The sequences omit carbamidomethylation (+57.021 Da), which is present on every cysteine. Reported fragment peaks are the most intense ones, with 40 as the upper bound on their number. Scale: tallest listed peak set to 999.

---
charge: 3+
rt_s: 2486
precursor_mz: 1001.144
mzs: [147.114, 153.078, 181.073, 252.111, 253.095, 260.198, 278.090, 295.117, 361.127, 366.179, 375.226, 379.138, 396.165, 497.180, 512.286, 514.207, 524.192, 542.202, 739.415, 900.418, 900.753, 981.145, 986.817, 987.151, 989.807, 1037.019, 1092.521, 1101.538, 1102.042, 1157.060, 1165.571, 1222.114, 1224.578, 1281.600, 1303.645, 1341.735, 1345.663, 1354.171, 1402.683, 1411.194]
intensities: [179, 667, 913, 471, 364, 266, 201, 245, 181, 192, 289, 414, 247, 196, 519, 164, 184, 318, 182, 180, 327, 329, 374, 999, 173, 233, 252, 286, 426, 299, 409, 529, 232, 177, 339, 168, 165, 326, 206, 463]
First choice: (+43.01)-HNTYLQECTGQREPTYQLNIHDIK
Confidence: tentative, 60%
Alternative assignments: something else, tentative, 40%
Neutral mass: 3000.410 Da
Ions assigned:
147.114: y1
153.078: a1
181.073: b1
253.095: internal HD
260.198: y2
278.090: b2-NH3
295.117: b2
366.179: internal IHD
375.226: y3
379.138: b3-NH3
396.165: b3
512.286: y4
542.202: b4-NH3
739.415: y6
1037.019: y17^2+
1101.538: y18^2+
1102.042: y18^2+ iso1
1157.060: y19-NH3^2+
1165.571: y19^2+
1222.114: y20^2+
1303.645: y21^2+
1341.735: y11
1345.663: y22-NH3^2+
1354.171: y22^2+
1402.683: y23-NH3^2+
1411.194: y23^2+

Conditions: Protein cleavage by trypsin. Tandem mass spectra were obtained on Orbitrap Exploris 480 by means of HCD fragmentation.